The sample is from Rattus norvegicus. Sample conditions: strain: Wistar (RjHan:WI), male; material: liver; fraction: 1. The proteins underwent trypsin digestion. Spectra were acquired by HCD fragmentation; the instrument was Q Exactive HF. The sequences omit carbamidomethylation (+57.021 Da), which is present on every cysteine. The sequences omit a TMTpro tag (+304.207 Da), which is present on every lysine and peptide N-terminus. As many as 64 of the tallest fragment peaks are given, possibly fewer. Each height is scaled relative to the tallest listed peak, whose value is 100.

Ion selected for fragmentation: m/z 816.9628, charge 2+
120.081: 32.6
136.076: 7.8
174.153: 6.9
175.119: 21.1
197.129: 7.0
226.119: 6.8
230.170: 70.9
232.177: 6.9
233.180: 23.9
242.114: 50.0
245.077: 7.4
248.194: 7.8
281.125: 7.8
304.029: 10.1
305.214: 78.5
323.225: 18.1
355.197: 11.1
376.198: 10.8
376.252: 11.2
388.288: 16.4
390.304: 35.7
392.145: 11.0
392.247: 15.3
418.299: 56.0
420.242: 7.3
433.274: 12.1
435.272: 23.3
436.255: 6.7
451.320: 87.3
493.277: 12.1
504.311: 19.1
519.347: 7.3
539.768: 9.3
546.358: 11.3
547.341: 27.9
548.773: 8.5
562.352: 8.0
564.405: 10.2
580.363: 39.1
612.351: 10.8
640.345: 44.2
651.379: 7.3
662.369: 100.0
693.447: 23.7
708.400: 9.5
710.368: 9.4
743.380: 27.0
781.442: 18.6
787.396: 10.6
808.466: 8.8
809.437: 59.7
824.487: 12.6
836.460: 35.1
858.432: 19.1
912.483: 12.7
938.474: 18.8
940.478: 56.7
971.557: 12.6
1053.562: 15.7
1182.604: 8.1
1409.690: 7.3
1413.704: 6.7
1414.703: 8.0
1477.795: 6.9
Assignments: y1 451.320, y2 580.363, y3 693.447, y4 824.487, y5 971.557, b1 418.299, b2 547.341, b3 662.369, b4 809.437, b5 940.478, b6 1053.562, b7 1182.604, y2-H2O 562.352, a1 390.304, a2 519.347, a4 781.442, a5 912.483, ED internal 245.077, EDF internal 392.145, immonium F 120.081, intact tag 305.214
Possible sequences:
* LEDFMIEK	99%
Modified residues: only the fixed ones | Elemental formula: C62[13C]14H123N11[15N]4O21S | Theoretical neutral mass: 1631.9090 Da | Mass error: +1.3 ppm | Backbone bonds with an ion: 7 of 7 | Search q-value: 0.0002 | Order not fixed by the main ion series: none